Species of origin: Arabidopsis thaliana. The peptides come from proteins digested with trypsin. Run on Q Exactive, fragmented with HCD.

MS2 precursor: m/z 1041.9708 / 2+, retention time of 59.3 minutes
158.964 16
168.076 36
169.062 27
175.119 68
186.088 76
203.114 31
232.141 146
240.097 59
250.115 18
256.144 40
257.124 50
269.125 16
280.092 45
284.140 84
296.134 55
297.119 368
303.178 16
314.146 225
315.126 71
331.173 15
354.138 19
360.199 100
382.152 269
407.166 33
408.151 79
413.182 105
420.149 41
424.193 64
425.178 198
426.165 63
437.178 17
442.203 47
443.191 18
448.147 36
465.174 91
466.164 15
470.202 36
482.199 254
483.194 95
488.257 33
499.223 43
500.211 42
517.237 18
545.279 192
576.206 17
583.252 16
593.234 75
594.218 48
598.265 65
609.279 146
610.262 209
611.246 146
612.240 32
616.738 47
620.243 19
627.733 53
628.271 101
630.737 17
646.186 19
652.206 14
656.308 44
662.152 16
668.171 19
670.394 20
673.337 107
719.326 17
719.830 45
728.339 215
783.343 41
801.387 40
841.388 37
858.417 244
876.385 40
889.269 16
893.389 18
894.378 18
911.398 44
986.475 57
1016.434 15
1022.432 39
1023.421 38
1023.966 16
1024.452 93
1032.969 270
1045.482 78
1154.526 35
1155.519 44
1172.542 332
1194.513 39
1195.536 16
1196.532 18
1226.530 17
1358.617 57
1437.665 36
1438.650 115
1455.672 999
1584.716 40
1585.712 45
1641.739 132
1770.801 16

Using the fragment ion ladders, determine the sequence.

The neutral mass is 2081.927 Da for the 2+ precursor at m/z 1041.9708.

y series, read from the C-terminus, starting from water plus a proton (19.018):
y1 175.119: +156.101 = R
y2 232.141: +57.022 = G
y3 360.199: +128.058 = Q
y4 488.257: +128.058 = Q
y5 545.279: +57.022 = G
y6 673.337: +128.058 = Q
y8 858.417: +185.080 = perhaps A + N, or G + Q (order unknown)
y9 986.475: +128.058 = Q
y(n) 1172.542: +186.067 = perhaps W, or A + D, or E + G (order unknown)
y(n) 1358.617: +186.075 = W
y(n) 1455.672: +97.055 = P
y(n) 1584.716: +129.044 = a gap consistent with E
y(n) 1641.739: +57.023 = G
The whole peptide (MH+) lies 441.20 above the last y ion, matching a gap (residues unknown)

b series | from N-terminus | start H+ (1.007):
b2 186.088: +185.081 = perhaps A + N, or G + Q (order unknown)
b3 314.146: +128.058 = Q
b4 442.203: +128.057 = Q
b5 499.223: +57.020 = G
b6 628.271: +129.048 = a gap consistent with E
b8 911.398: +283.127 = perhaps P + W (order unknown)

From these steps alone: [185.081 Da]QQG[129.048 Da]PW[186.067 Da]Q[185.080 Da]QGQQGR.

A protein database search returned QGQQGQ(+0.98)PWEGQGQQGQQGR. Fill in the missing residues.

The gap of 185.081 is QG, calculated 185.080.
The gap of 129.048 is Q(+0.98), calculated 129.043.
The gap of 186.067 is EG, calculated 186.064.
The gap of 185.080 is GQ, calculated 185.080.
The whole peptide comes to 2081.926 Da, against 2081.927 measured.

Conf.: 0.99
Peak identities: 168.076 b_2-H2O; 169.062 b_2-NH3; 175.119 y_1; 186.088 b_2; 232.141 y_2; 256.144 int(PW-CO); 257.124 int(QQ); 284.140 int(PW); 296.134 b_3-H2O; 297.119 b_3-NH3; 314.146 b_3; 360.199 y_3; 413.182 int(Q(+0.98)PW); 424.193 b_4-H2O; 425.178 b_4-NH3; 442.203 b_4; 443.191 int(QQGQ(+0.98)); 470.202 int(GQ(+0.98)PW); 482.199 b_5-NH3; 488.257 y_4; 499.223 b_5; 545.279 y_5; 598.265 int(PWEGQ); 610.262 b_6-H2O; 611.246 b_6-NH3; 628.271 b_6; 656.308 y_6-NH3; 673.337 y_6; 719.830 y_13-NH3++; 728.339 y_13++; 841.388 y_8-NH3; 858.417 y_8; 893.389 b_8-H2O; 894.378 b_8-NH3; 911.398 b_8; 986.475 y_9; 1022.432 b_9-H2O; 1023.421 b_9-NH3; 1032.969 p-H2O++; 1154.526 y_11-H2O; 1155.519 y_11-NH3; 1172.542 y_11; 1358.617 y_12; 1437.665 y_13-H2O; 1438.650 y_13-NH3; 1455.672 y_13; 1584.716 y_14; 1585.712 y_14 isotope; 1641.739 y_15